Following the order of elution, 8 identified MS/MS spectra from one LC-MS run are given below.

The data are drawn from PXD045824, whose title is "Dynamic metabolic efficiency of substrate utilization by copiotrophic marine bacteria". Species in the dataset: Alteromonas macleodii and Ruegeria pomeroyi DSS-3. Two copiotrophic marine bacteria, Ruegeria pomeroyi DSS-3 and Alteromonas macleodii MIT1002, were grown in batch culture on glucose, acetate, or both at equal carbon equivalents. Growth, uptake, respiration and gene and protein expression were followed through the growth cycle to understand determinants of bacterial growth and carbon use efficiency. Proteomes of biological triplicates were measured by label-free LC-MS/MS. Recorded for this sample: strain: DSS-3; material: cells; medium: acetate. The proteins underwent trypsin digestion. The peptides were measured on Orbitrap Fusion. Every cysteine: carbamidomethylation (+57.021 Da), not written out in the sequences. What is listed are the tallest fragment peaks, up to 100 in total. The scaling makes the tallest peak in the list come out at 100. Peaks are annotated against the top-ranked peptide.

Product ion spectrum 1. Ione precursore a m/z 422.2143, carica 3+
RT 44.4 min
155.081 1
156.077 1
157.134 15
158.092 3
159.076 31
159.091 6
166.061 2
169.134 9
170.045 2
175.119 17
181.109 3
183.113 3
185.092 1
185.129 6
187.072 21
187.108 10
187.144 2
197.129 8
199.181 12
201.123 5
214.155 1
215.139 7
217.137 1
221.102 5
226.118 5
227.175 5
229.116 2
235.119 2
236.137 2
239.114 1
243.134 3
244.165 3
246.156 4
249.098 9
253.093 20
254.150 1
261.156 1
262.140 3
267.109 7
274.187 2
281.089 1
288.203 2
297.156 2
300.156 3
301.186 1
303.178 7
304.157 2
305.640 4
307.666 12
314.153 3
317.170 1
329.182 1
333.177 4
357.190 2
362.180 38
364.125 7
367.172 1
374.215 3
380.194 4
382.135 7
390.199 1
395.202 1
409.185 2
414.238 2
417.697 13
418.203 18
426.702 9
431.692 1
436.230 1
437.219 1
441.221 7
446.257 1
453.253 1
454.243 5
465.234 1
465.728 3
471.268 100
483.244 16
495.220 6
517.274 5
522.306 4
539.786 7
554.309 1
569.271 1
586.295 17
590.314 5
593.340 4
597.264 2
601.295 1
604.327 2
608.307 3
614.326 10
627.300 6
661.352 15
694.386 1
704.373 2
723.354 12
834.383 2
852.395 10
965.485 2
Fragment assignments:
175.119	y(1)
246.156	y(2)
374.215	y(3)
471.268	y(4)
236.137	y(4)++
586.295	y(5)
723.354	y(6)
362.180	y(6)++
852.395	y(7)
426.702	y(7)++
965.485	y(8)
483.244	y(8)++
539.786	y(9)++
187.072	b(2)
300.156	b(3)
158.092	y(1)-NH3
357.190	y(3)-NH3
453.253	y(4)-H2O
454.243	y(4)-NH3
569.271	y(5)-NH3
834.383	y(7)-H2O
417.697	y(7)-H2O++
159.076	a(2)
199.181	internal-IL-CO
215.139	internal-EI-CO
226.118	internal-PQ
227.175	internal-IL
239.114	internal-EH-CO
243.134	internal-EI
249.098	internal-EH-H2O
253.093	internal-HD
267.109	internal-EH
297.156	internal-PQA
364.125	internal-EHD-H2O
380.194	internal-LEH
382.135	internal-EHD
495.220	internal-LEHD
Leading candidate: GEILEHDPQAR
Estimated probability: 99%

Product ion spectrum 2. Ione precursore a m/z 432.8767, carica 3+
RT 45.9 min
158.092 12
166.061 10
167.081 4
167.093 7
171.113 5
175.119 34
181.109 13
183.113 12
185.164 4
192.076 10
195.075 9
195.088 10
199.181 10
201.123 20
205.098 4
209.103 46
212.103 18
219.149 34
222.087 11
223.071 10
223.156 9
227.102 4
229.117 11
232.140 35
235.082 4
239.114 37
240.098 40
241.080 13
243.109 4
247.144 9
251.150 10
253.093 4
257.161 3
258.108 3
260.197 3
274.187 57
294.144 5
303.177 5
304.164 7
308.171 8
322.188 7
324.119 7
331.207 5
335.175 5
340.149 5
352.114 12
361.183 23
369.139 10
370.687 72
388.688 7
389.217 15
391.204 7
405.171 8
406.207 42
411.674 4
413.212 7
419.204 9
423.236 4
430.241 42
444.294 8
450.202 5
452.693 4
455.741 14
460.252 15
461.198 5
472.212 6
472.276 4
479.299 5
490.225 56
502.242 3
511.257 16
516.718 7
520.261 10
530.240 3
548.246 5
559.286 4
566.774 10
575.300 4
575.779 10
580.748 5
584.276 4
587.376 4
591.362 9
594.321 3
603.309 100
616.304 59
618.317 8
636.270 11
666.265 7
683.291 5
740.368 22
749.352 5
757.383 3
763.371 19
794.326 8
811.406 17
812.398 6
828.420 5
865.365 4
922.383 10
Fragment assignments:
175.119	y(1)
232.140	y(2)
361.183	y(3)
490.225	y(4)
603.309	y(5)
740.368	y(6)
370.687	y(6)++
811.406	y(7)
406.207	y(7)++
455.741	y(8)++
304.164	y(8)+++
520.261	y(9)++
258.108	b(2)
158.092	y(1)-NH3
472.212	y(4)-H2O
511.257	y(9)-H2O++
575.779	y(10)-NH3++
240.098	b(2)-H2O
241.080	b(2)-NH3
369.139	b(3)-H2O
308.171	internal-VAH
322.188	internal-AHL
Leading candidate: EQEVAHLEEGR
Estimated probability: 99%

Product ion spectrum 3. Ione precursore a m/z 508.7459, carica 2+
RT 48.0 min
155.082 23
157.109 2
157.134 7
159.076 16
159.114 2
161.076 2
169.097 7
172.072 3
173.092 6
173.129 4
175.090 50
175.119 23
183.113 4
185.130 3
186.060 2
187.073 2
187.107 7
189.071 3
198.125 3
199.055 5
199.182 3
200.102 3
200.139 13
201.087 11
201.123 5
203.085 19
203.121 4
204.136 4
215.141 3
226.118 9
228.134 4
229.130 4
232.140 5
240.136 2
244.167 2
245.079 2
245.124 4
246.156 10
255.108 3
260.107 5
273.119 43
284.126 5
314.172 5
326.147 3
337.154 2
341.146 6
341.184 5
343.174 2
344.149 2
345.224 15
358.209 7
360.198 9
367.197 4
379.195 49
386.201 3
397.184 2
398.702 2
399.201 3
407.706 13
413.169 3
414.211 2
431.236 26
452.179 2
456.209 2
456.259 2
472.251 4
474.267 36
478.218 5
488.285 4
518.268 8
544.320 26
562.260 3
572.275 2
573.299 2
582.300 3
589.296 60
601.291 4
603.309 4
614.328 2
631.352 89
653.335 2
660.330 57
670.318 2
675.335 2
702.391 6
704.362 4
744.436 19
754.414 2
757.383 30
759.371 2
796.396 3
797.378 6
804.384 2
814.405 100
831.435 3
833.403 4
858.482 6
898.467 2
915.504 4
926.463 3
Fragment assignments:
175.119	y(1)
246.156	y(2)
345.224	y(3)
474.267	y(4)
589.296	y(5)
660.330	y(6)
757.383	y(7)
379.195	y(7)++
814.405	y(8)
407.706	y(8)++
203.085	b(2)
260.107	b(3)
157.109	y(1)-H2O
229.130	y(2)-NH3
456.259	y(4)-H2O
796.396	y(8)-H2O
797.378	y(8)-NH3
398.702	y(8)-H2O++
175.090	a(2)
155.082	internal-GP
161.076	internal-MG-CO
169.097	internal-PA
187.073	internal-AD
189.071	internal-MG
226.118	internal-GPA
245.079	internal-DE
284.126	internal-PAD
341.146	internal-GPAD
413.169	internal-PADE
Leading candidate: AMGPADEVAR
Estimated probability: 99%
Probably mixed in: TGNISLAQGR, 2+, precursor 508.78. Ions: b(2) 159.076, y(2) 232.140, b(3) 273.119, y(3) 360.198, b(4) 386.201, y(4) 431.236, y(5) 544.320, y(6) 631.352, y(7) 744.436, y(8) 858.482, y(9) 915.504

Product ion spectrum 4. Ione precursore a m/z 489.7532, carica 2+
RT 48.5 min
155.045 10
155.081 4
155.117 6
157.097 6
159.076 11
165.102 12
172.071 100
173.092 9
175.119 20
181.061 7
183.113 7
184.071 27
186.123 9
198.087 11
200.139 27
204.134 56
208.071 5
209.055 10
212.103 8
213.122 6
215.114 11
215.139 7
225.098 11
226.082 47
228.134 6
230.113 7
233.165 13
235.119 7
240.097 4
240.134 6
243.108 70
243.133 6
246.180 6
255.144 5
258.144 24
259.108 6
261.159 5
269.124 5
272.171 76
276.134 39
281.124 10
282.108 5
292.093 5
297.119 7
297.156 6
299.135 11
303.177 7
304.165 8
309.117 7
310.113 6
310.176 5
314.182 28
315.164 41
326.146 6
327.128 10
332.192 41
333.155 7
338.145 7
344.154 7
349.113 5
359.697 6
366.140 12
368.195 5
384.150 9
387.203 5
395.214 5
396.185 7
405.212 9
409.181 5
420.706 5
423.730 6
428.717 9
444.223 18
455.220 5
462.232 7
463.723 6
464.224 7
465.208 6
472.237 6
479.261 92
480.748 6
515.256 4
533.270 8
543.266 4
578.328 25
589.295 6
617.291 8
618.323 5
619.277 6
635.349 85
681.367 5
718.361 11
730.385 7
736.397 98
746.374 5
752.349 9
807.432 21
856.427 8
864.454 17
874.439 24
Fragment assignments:
204.134	y(2)
332.192	y(3)
479.261	y(4)
578.328	y(5)
635.349	y(6)
736.397	y(7)
807.432	y(8)
864.454	y(9)
172.071	b(2)
243.108	b(3)
344.154	b(4)
186.123	y(2)-H2O
314.182	y(3)-H2O
315.164	y(3)-NH3
462.232	y(4)-NH3
618.323	y(6)-NH3
359.697	y(7)-H2O++
395.214	y(8)-H2O++
423.730	y(9)-H2O++
155.045	b(2)-NH3
225.098	b(3)-H2O
226.082	b(3)-NH3
326.146	b(4)-H2O
327.128	b(4)-NH3
384.150	b(5)-NH3
215.114	a(3)
480.748	precursor-H2O++
155.081	internal-AT-H2O
157.097	internal-GV
159.076	internal-TG
173.092	internal-AT
212.103	internal-GAT-H2O
230.113	internal-GAT
240.134	internal-TGV-H2O
258.144	internal-TGV
276.134	internal-FQ
304.165	internal-GVF
333.155	internal-FQG
405.212	internal-TGVF
Leading candidate: NGATGVFQGK
Estimated probability: 99%

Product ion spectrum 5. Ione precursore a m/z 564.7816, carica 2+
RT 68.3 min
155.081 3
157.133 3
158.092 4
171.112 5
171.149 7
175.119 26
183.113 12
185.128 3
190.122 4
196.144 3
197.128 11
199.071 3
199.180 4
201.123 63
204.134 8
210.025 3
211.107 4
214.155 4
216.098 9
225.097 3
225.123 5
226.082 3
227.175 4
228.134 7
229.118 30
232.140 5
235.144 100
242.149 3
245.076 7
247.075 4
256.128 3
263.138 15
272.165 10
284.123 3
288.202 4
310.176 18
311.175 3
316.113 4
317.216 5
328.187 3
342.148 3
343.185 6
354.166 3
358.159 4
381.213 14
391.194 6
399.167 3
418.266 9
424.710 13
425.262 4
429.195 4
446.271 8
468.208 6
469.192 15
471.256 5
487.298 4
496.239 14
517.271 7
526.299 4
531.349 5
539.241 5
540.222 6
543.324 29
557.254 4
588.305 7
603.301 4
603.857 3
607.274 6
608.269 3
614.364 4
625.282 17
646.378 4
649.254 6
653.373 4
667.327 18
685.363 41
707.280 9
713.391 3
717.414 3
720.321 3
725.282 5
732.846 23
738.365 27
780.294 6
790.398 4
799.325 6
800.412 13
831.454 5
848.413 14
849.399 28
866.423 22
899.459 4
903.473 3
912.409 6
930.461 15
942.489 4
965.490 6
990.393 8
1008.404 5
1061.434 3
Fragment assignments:
310.176	y(2)
381.213	y(3)
496.239	y(4)
625.282	y(5)
738.365	y(6)
866.423	y(7)
965.490	y(8)
263.138	b(2)
391.194	b(3)
607.274	y(5)-H2O
848.413	y(7)-H2O
849.399	y(7)-NH3
424.710	y(7)-H2O++
235.144	a(2)
316.113	internal-EDA
358.159	internal-LED
429.195	internal-LEDA
Leading candidate: YVQLEDAYK
Estimated probability: 99%

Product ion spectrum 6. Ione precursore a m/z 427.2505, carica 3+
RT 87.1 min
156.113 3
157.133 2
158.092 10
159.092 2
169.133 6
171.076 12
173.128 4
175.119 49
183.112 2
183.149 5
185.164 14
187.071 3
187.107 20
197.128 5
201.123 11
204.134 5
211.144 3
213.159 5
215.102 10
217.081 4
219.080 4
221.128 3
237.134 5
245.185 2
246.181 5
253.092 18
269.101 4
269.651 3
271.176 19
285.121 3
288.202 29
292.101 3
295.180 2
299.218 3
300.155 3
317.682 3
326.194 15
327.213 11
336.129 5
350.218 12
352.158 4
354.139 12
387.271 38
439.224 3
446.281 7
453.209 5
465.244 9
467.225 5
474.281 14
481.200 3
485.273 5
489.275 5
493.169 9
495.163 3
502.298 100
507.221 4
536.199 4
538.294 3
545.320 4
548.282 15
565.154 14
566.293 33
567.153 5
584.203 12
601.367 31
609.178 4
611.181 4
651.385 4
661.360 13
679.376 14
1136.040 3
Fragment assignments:
175.119	y(1)
288.202	y(2)
387.271	y(3)
502.298	y(4)
601.367	y(5)
213.159	b(2)
350.218	b(3)
465.244	b(4)
566.293	b(5)
679.376	b(6)
158.092	y(1)-NH3
271.176	y(2)-NH3
485.273	y(4)-NH3
548.282	b(5)-H2O
661.360	b(6)-H2O
185.164	a(2)
538.294	a(5)
651.385	a(6)
187.107	internal-VD-CO
215.102	internal-VD
217.081	internal-DT
237.134	internal-VH
253.092	internal-HD
336.129	internal-HDT-H2O
354.139	internal-HDT
453.209	internal-VHDT
467.225	internal-HDTL
Leading candidate: IVHDTLVDVLR
Estimated probability: 99%

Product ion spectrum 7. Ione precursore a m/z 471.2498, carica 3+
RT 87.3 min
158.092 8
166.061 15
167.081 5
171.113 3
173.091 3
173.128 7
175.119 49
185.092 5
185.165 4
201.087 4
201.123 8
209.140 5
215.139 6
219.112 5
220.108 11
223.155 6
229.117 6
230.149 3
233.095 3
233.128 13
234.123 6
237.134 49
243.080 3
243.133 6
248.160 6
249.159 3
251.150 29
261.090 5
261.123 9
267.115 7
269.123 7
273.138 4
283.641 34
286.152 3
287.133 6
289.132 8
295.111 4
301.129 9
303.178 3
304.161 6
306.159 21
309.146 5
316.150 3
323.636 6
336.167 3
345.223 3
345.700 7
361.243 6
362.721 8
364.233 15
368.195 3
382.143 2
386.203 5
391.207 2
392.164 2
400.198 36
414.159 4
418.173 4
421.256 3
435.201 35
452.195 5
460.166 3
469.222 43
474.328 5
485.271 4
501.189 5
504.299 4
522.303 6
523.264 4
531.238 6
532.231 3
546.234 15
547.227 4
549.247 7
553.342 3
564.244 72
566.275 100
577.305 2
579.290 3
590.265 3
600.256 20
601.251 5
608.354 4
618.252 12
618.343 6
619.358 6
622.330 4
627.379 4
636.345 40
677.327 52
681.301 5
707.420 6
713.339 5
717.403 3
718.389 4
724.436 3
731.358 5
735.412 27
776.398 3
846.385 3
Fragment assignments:
175.119	y(1)
304.161	y(2)
435.201	y(3)
564.244	y(4)
677.327	y(5)
776.398	y(6)
251.150	b(2)
364.233	b(3)
421.256	b(4)
522.303	b(5)
636.345	b(6)
735.412	b(7)
158.092	y(1)-NH3
286.152	y(2)-H2O
287.133	y(2)-NH3
418.173	y(3)-NH3
546.234	y(4)-H2O
717.403	b(7)-H2O
718.389	b(7)-NH3
223.155	a(2)
608.354	a(6)
707.420	a(7)
386.203	internal-LGTN
Leading candidate: LHLGTNVLEMER
Estimated probability: 99%
Probably mixed in: VHYMSLDPYMR, 3+, precursor 471.22. Ions: b(2) 237.134, y(2) 306.159, b(3) 400.198, y(3) 469.222, b(4) 531.238, y(4) 566.275, y(5) 681.301, b(6) 731.358, b(7) 846.385

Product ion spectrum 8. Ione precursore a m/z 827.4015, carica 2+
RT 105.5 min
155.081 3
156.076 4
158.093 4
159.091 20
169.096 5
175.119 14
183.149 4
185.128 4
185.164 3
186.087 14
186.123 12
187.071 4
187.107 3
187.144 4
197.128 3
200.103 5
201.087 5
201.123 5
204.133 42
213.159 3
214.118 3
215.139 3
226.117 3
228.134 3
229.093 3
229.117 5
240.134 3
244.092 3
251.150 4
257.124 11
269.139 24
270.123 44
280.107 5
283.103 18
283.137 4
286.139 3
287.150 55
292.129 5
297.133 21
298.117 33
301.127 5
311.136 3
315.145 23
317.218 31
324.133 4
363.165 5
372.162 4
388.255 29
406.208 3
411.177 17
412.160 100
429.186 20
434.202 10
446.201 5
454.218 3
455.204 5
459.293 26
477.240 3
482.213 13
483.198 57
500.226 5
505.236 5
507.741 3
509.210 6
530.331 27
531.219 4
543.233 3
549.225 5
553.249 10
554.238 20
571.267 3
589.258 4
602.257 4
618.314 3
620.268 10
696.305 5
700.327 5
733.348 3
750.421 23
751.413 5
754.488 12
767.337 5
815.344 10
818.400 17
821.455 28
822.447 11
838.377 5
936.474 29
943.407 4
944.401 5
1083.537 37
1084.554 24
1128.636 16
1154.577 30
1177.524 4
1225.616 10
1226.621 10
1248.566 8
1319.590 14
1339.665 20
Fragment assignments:
204.133	y(2)
317.218	y(3)
388.255	y(4)
459.293	y(5)
530.331	y(6)
750.421	y(8)
821.455	y(9)
936.474	y(10)
1083.537	y(11)
1154.577	y(12)
1225.616	y(13)
1339.665	y(14)
315.145	b(2)
429.186	b(3)
500.226	b(4)
571.267	b(5)
186.123	y(2)-H2O
187.107	y(2)-NH3
297.133	b(2)-H2O
298.117	b(2)-NH3
411.177	b(3)-H2O
412.160	b(3)-NH3
482.213	b(4)-H2O
483.198	b(4)-NH3
553.249	b(5)-H2O
554.238	b(5)-NH3
700.327	b(6)-H2O
815.344	b(7)-H2O
943.407	b(9)-H2O
944.401	b(9)-NH3
1177.524	b(11)-H2O
1248.566	b(12)-H2O
1319.590	b(13)-H2O
287.150	a(2)
818.400	precursor-H2O++
158.093	internal-NA-CO
185.128	internal-AL
186.087	internal-NA
187.071	internal-DA
214.118	internal-AAA
244.092	internal-DAG
257.124	internal-NAA
292.129	internal-AGY
301.127	internal-WN
363.165	internal-AGYA
159.091	W immonium
1226.621	y(13) isotope
Leading candidate: QWNAAFDAGYAAALGK
Estimated probability: 99%